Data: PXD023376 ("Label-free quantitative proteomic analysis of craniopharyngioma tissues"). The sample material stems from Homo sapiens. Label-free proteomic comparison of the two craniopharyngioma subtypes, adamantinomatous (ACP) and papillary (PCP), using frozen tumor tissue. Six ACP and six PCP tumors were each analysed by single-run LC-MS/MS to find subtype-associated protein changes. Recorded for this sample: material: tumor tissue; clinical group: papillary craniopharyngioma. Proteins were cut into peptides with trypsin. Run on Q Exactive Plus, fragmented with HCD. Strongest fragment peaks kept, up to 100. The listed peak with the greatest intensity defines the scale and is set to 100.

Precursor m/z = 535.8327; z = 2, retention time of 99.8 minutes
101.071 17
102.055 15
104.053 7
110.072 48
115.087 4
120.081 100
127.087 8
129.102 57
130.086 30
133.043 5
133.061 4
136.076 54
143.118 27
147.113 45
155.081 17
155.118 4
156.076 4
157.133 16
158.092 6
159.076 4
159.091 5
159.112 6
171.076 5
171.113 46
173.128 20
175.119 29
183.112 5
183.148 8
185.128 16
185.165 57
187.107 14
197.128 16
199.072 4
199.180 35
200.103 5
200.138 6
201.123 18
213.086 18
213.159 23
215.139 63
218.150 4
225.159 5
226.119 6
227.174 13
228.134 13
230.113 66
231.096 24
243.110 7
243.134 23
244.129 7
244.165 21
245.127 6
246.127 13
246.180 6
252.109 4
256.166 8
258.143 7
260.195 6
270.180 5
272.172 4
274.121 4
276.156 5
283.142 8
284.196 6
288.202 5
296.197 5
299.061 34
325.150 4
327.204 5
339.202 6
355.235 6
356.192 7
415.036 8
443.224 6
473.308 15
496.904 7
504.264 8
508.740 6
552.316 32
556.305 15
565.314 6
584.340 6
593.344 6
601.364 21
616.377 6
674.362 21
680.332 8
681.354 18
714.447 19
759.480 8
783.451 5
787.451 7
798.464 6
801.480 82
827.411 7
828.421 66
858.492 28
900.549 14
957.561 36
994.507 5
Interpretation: LGVSIQNLVK - near certain
Formula: C48H87N13O14; Mass error: +1.2 ppm; Explained intensity: 27%; Bond coverage: 8 of 9; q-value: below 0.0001; Measured neutral mass: 1069.651 Da; Order not shown by the fragments: N7-L8
Ion assignments: 101.071 [immonium Q], 129.102 [y1-H2O+], 130.086 [y1-NH3+], 143.118 [a2+], 147.113 [y1+], 171.113 [b2+], 226.119 [internal GVS-H2O], 244.129 [internal GVS], 246.180 [y2+], 270.180 [b3+], 327.204 [internal NLV], 339.202 [b4-H2O+], 356.192 [internal IQN], 443.224 [internal SIQN], 473.308 [y4+], 584.340 [y5-NH3+], 601.364 [y5+], 714.447 [y6+], 801.480 [y7+], 900.549 [y8+], 957.561 [y9+]